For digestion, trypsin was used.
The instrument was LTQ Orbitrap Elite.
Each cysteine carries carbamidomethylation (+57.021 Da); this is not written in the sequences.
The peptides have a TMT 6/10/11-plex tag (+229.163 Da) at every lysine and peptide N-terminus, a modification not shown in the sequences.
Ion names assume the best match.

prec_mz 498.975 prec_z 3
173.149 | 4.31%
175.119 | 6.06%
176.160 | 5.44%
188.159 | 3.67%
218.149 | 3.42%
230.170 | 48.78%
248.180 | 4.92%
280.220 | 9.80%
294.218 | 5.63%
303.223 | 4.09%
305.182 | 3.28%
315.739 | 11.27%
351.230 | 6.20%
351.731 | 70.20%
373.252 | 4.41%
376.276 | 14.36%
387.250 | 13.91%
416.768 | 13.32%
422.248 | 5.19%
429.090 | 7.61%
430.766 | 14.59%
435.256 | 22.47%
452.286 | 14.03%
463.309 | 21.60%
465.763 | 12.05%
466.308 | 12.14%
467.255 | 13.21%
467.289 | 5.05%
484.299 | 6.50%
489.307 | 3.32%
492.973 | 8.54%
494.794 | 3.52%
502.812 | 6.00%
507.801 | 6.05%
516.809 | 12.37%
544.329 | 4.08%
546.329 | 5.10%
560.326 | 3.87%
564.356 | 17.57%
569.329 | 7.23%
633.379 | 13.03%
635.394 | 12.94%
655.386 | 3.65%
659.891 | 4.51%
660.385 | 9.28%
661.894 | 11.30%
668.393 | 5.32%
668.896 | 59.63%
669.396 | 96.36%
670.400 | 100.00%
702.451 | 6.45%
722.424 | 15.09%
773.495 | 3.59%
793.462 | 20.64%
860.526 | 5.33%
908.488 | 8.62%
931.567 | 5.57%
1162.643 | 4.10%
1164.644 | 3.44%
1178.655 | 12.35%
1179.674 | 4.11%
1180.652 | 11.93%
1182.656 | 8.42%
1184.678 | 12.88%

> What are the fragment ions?
230.17: whole tag; 294.22: b1++; 351.73: b2++; 376.28: y1+; 387.25: b3++; 422.25: b4-NH3++; 430.77: b4++; 463.31: y2+; 492.97: precursor-H2O+++; 507.80: b6-H2O++; 516.81: b6++; 560.33: b7++; 564.36: y3+; 635.39: y4+; 702.45: b2+; 722.42: y5+; 773.50: b3+; 793.46: y6+; 860.53: b4+; 908.49: y7+; 931.57: b5+

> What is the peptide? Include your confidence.
#1 KDASATSK, secure, 99%

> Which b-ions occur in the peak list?
b1, b2, b3, b4, b5, b6 and b7.